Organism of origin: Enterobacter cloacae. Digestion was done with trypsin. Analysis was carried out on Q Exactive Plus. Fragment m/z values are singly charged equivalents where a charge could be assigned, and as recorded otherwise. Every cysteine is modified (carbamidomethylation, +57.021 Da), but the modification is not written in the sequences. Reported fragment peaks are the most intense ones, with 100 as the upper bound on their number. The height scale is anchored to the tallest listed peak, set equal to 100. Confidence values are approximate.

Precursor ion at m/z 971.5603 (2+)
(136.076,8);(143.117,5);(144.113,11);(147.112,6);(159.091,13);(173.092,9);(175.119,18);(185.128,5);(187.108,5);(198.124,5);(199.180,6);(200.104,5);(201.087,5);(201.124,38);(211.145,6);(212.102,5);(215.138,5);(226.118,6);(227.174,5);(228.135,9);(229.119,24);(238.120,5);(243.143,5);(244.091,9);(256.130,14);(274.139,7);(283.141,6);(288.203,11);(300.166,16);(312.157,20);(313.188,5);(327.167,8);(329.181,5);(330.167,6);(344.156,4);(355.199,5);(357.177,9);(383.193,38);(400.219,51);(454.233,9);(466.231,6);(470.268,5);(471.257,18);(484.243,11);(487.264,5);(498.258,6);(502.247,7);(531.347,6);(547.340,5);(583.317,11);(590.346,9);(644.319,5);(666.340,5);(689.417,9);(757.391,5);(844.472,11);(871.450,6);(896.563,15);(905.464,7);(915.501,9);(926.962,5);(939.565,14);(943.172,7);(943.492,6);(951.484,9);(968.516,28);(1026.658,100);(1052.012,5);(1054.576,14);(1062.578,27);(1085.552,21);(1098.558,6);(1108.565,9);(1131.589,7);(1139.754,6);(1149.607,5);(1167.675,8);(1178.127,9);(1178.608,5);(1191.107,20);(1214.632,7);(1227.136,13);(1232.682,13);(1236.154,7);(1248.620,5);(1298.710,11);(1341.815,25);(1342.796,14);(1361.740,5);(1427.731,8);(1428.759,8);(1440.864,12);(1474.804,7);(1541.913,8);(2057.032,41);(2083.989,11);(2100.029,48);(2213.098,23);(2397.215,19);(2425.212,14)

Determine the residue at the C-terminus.
Lysine, symbol K.

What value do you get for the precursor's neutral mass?
1941.106 Da. Working: subtract the proton mass 1.00728 from the m/z, then multiply by 2.

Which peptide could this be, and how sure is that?
DITATVDSIPLITASILAK
Confidence: 0.99

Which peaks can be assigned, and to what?
y1 147.112 | y5 531.347 | y10 1026.658 | y11 1139.754 | y13 1341.815 | y14 1440.864 | y15 1541.913 | b2 229.119 | b3 330.167 | b5 502.247 | b3-H2O 312.157 | b4-H2O 383.193 | b5-H2O 484.243 | b6-H2O 583.317 | a2 201.124 | int(TAT-H2O) 256.130 | int(TAT) 274.139

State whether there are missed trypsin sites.
Missed cleavages: none.

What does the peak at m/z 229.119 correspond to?
It is b2 at m/z 229.119: the first 2 residues (DI), charge 1+.